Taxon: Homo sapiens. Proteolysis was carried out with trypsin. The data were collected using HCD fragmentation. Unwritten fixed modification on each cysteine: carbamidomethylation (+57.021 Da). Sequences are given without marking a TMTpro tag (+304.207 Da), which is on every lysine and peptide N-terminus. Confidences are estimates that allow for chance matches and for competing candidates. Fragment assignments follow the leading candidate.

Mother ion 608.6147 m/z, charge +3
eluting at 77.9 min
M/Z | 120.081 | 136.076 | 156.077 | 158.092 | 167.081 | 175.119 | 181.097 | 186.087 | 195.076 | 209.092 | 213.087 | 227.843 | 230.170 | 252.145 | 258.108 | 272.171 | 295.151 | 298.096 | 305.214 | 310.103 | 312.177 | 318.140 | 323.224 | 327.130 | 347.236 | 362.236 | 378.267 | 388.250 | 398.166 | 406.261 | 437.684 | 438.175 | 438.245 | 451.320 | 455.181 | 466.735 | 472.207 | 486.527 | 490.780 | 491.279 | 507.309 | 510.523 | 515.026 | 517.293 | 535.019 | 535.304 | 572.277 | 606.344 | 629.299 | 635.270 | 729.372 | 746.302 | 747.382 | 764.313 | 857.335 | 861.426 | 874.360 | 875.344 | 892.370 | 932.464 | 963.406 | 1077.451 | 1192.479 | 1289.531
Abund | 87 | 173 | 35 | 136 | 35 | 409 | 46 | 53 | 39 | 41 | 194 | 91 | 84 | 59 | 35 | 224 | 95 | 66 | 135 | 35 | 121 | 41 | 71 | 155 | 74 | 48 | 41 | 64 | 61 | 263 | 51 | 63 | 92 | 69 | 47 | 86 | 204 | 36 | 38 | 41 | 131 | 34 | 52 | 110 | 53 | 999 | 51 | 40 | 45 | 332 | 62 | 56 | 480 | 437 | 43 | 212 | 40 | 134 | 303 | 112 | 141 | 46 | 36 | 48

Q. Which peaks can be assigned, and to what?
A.
y1: 175.119
y2: 312.177
y3: 472.207
y4: 635.270
y4^2: 318.140
y5: 764.313
y6: 892.370
y7: 963.406
y8: 1077.451
y9: 1192.479
y9^3: 398.166
y10: 1289.531
b1: 406.261
b2: 535.304
b4: 747.382
b5: 861.426
b6: 932.464
y1-NH3: 158.092
y2-NH3: 295.151
y3-NH3: 455.181
y5-H2O: 746.302
y6-H2O: 874.360
y6-NH3: 875.344
y6-H2O^2: 437.684
y6-NH3^2: 438.175
b2-H2O: 517.293
b4-H2O: 729.372
a1: 378.267
a2: 507.309
internal-NA: 186.087
internal-PD: 213.087
internal-QE: 258.108
internal-CH: 298.096
internal-PDN: 327.130
imm. Y: 136.076
tag ion: 305.214

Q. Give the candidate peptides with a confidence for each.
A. TEPDNAQEYCHR
How sure: high
Other possibilities: none in contention